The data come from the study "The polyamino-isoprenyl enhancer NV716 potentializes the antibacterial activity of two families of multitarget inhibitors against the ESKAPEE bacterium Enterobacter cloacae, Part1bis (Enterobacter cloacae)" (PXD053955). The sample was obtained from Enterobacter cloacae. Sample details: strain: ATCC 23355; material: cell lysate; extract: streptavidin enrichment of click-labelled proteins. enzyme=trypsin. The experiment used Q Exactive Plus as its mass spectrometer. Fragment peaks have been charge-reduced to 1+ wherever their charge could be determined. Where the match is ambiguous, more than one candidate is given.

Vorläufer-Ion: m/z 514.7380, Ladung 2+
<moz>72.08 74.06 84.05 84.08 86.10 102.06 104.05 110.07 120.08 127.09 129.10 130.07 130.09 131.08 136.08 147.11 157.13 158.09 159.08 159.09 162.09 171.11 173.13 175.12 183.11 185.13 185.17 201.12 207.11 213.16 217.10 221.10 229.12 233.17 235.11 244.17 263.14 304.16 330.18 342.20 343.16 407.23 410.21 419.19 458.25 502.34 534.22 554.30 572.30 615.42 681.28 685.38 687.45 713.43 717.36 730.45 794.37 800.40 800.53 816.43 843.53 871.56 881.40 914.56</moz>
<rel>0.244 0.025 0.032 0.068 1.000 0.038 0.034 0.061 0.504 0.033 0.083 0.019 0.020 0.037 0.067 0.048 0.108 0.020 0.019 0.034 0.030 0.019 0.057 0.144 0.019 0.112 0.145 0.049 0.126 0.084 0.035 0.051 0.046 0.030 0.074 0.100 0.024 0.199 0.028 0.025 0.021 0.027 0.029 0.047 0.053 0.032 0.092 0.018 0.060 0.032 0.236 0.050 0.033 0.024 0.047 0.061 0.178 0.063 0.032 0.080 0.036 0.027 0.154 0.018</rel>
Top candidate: FSLFDDER
Reliability: very strong, 99%
Lower-ranked matches: none
Formula: C46H65N11O16; Monoisotopic mass: 1027.4611 Da; Intensity explained: 57%; Backbone bonds with an ion: 7 of 7; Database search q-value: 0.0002; From protein: RNA polymerase-associated protein RapA (rapA, A0A3R8Z3N8); Location: 227-234; Taxon: Enterobacter cloacae; Precursor neutral mass: 1027.461 Da; Residues the ladder does not order: none
Fragment matches:
84.05  imm(E-18)
86.10  imm(L/I)
102.06  imm(E)
120.08  imm(F)
158.09  y1-17
173.13  SL-28 internal
175.12  y1
183.11  SL-18 internal
201.12  SL internal
207.11  a2
217.10  b2-18
235.11  b2
304.16  y2
330.18  b3-18
419.19  y3
534.22  y4
681.28  y5
794.37  y6
881.40  y7